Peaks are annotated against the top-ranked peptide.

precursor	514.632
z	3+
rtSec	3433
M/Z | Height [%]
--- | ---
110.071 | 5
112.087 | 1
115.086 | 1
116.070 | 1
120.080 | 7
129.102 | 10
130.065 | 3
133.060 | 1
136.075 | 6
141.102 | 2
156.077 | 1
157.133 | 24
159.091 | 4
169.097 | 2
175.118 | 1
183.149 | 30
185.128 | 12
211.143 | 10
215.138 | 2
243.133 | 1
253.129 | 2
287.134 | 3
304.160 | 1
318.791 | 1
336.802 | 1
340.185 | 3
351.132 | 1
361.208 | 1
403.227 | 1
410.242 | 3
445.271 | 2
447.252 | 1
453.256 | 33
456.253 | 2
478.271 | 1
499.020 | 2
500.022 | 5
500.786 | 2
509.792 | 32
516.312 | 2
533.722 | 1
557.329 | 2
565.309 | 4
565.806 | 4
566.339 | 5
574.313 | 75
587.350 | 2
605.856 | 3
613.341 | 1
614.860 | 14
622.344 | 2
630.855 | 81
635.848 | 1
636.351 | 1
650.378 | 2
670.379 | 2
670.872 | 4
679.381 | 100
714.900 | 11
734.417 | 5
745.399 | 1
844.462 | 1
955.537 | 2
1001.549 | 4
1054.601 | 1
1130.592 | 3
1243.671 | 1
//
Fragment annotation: 304.16: y2+ +RE | 403.23: y3+ +V | 516.31: y4+ +L | 587.35: y5+ +A | 734.42: y6+ +F | 509.79: y9++ +GAR | 574.31: y10++ +E | 630.86: y11++ +L | 679.38: y12++ +P | 453.26: y12+++ | 714.90: y13++ +A | 185.13: b2+ +LA | 955.54: b9+ | 478.27: b9++ | 287.13: y2-NH3+ | 1001.55: y9-NH3+ | 500.79: y9-H2O++ | 1130.59: y10-NH3+ | 565.31: y10-H2O++ | 1243.67: y11-NH3+ | 622.34: y11-NH3++ | 670.38: y12-H2O++ | 670.87: y12-NH3++ | 157.13: a2+ | 141.10: internal AP-CO | 169.10: internal AP | 183.15: internal PL-CO | 211.14: internal PL | 215.14: internal LE-CO | 243.13: internal LE | 340.19: internal PLE | 112.09: imm(R-NH3) | 120.08: imm(F) | 565.81: y10-H2O++ 13C
Assignment: LAPLEGARFALVRE 99%
PTMs: none
Theoretical neutral mass: 1540.8726 Da
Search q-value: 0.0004
Source protein: Alpha-1B-glycoprotein (A1BG, P04217)
Position in protein: 326-339
Species: Homo sapiens
Order not shown by the fragments: G6-R8, R13-E14

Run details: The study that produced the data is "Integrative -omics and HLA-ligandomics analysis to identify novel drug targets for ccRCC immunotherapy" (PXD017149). The sample analysed here came from Homo sapiens. Experimental condition: material: tumor tissue; clinical group: clear cell renal cell carcinoma; extract: HLA class II peptides (Tü39 and L243 immunoprecipitation). Enzyme field: none; sample not digested. Instrument: LTQ Orbitrap, HCD.